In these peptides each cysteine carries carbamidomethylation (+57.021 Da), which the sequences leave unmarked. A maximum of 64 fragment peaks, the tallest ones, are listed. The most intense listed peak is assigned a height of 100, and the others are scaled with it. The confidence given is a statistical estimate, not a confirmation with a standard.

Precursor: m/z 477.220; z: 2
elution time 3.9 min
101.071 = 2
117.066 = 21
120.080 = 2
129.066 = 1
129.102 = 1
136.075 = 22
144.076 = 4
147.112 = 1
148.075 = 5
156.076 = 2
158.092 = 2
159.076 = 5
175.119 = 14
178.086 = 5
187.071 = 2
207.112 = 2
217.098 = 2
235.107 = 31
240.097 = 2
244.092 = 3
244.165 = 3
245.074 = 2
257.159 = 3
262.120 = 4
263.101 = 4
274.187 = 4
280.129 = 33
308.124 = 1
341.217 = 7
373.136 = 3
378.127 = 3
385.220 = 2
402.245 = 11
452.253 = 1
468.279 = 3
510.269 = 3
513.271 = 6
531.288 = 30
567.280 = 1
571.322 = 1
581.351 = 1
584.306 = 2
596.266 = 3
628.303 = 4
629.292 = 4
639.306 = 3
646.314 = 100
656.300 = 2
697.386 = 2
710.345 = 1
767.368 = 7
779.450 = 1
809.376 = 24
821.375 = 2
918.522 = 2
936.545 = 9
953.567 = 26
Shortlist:
#1 DAGAETYAR [strong, 90%]
Modifications: none | Chemical formula: C39H60N12O16 | Monoisotopic mass: 952.4250 Da | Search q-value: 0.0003 | Observed mass: 952.425 Da | Order not shown by the fragments: D1-A2, T6-A8
Fragment annotation:
136.075	immonium Y
175.119	y1+
767.368	y7+
159.076	a2+
244.092	b3+
510.269	y4+
639.306	y5+
187.071	b2+
158.092	y1-NH3+
821.375	y8-NH3+
710.345	y6+

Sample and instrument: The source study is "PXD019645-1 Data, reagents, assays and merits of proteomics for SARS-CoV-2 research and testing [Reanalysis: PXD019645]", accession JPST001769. For digestion, trypsin was used. Instrument of acquisition: Orbitrap Fusion Lumos.